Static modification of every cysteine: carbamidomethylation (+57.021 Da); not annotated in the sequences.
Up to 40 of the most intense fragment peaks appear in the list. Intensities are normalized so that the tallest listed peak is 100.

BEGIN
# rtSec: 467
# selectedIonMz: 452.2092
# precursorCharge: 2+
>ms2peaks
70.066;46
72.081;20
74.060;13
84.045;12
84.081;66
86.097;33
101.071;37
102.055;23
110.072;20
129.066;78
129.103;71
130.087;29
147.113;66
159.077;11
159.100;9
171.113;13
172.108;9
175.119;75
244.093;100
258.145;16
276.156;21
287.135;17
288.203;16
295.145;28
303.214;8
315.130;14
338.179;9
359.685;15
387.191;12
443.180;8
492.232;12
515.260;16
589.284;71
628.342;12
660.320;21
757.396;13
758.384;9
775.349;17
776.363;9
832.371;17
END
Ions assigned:
* 70.07 = imm. P
* 84.05 = imm. E-H2O
* 84.08 = imm. K-NH3
* 101.07 = a2
* 102.06 = imm. E
* 129.07 = b2
* 129.10 = y1-H2O
* 130.09 = y1-NH3
* 147.11 = y1
* 244.09 = b3
* 258.15 = y2-H2O
* 276.16 = y2
* 287.14 = a4
* 295.15 = y5^2+
* 315.13 = b4
* 387.19 = y3-H2O
* 443.18 = int(PSEE)
* 492.23 = y4
* 589.28 = y5
* 660.32 = y6
* 775.35 = y7
* 832.37 = y8
Plausible peptides:
1. AGDAPSEEK (99%)
Chemical formula: C36H58N10O17
Calculated mass: 902.3981 Da
Mass error: +6.3 ppm
Share of listed intensity explained: 72%
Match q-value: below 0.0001
Protein: Neuromodulin (Gap43, P06837)
Residues: 105-113
Protein's organism: Mus musculus
Order taken from the database: S6-E7

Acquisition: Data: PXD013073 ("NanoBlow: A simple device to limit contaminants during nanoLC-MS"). The sample was taken from Mus musculus. Protease: trypsin. Instrument: Q Exactive; fragmentation: HCD.